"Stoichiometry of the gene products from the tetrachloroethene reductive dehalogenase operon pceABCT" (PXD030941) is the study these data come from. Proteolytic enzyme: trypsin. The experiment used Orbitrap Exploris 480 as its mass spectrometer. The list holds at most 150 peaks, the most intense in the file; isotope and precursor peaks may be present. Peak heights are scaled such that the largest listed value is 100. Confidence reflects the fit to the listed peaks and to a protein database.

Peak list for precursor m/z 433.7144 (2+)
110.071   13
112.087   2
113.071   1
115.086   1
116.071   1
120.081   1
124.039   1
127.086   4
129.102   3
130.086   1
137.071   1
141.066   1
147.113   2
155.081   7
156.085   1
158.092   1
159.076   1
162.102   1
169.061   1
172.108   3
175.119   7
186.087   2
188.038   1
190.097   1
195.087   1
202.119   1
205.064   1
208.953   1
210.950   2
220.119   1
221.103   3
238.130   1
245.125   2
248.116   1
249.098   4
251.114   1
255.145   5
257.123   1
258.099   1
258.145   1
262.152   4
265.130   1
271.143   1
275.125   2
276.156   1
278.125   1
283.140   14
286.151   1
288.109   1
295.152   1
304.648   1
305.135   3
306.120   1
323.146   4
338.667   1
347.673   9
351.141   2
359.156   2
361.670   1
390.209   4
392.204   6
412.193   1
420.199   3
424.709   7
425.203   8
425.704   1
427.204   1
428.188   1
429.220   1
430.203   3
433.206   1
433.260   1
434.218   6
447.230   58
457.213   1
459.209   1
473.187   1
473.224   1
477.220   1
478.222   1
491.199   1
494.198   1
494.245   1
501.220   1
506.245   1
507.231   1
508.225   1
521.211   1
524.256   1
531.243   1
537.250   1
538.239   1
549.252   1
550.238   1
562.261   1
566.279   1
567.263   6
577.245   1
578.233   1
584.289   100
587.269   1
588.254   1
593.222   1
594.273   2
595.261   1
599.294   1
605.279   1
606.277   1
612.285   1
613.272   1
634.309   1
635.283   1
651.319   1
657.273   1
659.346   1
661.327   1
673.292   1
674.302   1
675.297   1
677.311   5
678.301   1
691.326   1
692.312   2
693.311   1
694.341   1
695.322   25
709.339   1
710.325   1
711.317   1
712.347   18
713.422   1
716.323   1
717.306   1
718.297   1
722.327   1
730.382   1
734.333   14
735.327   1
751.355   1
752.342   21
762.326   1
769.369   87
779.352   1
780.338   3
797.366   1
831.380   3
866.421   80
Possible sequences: {"PGQHGQSR": "99%"}
PTMs: none
Formula: C34H55N15O12
Share of listed intensity explained: 83%
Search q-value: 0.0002
Observed mass: 865.414 Da
Peptide ends: one end was not made by the enzyme
Fragment annotation: 110.071 -> imm. H, 112.087 -> imm. R-17, 127.086 -> a2, 137.071 -> b2-18, 155.081 -> b2, 156.085 -> b2 iso1, 158.092 -> y1-17, 175.119 -> y1, 186.087 -> internal-GQ, 195.087 -> internal-HG, 245.125 -> y2-17, 255.145 -> a3, 262.152 -> y2, 265.130 -> b3-18, 283.140 -> b3, 323.146 -> internal-GQH, 347.673 -> y6-18^2, 390.209 -> y3, 392.204 -> a4, 420.199 -> b4, 424.709 -> parent-18^2, 425.203 -> parent-17^2, 425.704 -> parent-17^2 iso1, 429.220 -> y4-18, 430.203 -> y4-17, 447.230 -> y4, 459.209 -> b5-18, 477.220 -> b5, 478.222 -> b5 iso1, 566.279 -> y5-18, 567.263 -> y5-17, 584.289 -> y5, 587.269 -> b6-18, 588.254 -> b6-17, 605.279 -> b6, 606.277 -> b6 iso1, 674.302 -> b7-18, 692.312 -> b7, 693.311 -> b7 iso1, 694.341 -> y6-18, 695.322 -> y6-17, 712.347 -> y6, 751.355 -> y7-18, 752.342 -> y7-17, 769.369 -> y7, 866.421 -> parent